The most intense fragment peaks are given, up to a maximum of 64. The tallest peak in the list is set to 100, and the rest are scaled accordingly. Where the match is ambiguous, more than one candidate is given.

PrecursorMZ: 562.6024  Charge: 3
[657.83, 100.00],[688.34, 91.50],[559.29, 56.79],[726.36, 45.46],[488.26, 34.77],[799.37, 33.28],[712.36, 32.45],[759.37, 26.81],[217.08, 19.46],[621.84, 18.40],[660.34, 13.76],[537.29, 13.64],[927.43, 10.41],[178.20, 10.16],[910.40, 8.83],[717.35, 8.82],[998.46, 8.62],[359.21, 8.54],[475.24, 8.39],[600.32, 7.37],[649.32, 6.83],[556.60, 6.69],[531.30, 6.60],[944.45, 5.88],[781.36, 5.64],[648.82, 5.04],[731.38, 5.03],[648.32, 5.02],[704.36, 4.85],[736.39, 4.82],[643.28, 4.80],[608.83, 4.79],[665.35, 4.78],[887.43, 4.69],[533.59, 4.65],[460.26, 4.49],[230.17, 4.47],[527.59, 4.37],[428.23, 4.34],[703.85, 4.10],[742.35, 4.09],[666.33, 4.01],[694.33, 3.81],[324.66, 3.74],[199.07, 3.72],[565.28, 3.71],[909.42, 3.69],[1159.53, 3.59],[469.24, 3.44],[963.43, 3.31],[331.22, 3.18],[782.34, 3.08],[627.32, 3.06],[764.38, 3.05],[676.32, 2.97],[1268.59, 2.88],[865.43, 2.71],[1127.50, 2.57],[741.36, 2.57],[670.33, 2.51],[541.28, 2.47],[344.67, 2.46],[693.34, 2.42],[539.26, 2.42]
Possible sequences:
* [TMT6plex]-EEAEAQGVRDHES | confident
Calculated monoisotopic mass: 1684.7855 Da
Precursor error: -0.1 ppm
Bond coverage: 11 of 12
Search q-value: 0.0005
Ion assignments:
| m/z | ion |
|---|---|
| 217.08 | y2-18 |
| 230.17 | tag ion |
| 331.22 | a1 |
| 359.21 | b1 |
| 428.23 | internal GVRD |
| 460.26 | a2 |
| 488.26 | b2 |
| 531.30 | a3 |
| 541.28 | b3-18 |
| 556.60 | p-18^3+ |
| 559.29 | b3 |
| 600.32 | b9^2+ |
| 643.28 | y5 |
| 648.82 | b10-18^2+ |
| 649.32 | b10-17^2+ |
| 657.83 | b10^2+ |
| 660.34 | a4 |
| 670.33 | b4-18 |
| 688.34 | b4 |
| 717.35 | b11-18^2+ |
| 726.36 | b11^2+ |
| 731.38 | a5 |
| 741.36 | b5-18 |
| 742.35 | y6 |
| 759.37 | b5 |
| 781.36 | y7-18 |
| 782.34 | y7-17 |
| 799.37 | y7 |
| 887.43 | b6 |
| 909.42 | y8-18 |
| 910.40 | y8-17 |
| 927.43 | y8 |
| 944.45 | b7 |
| 998.46 | y9 |
| 1127.50 | y10 |

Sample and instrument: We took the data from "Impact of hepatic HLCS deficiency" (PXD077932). organism=Mus musculus. Conditions of this sample: run type: fraction series; material: liver; genotype: Hlcs floxed; time: 24 h fasted; tmt mix: eGFP-injected control and iCre-injected Hlcs liver knockout; fraction: 5. The sample was digested using trypsin. The mass spectrometer used was Orbitrap Fusion Lumos, with HCD as the fragmentation method.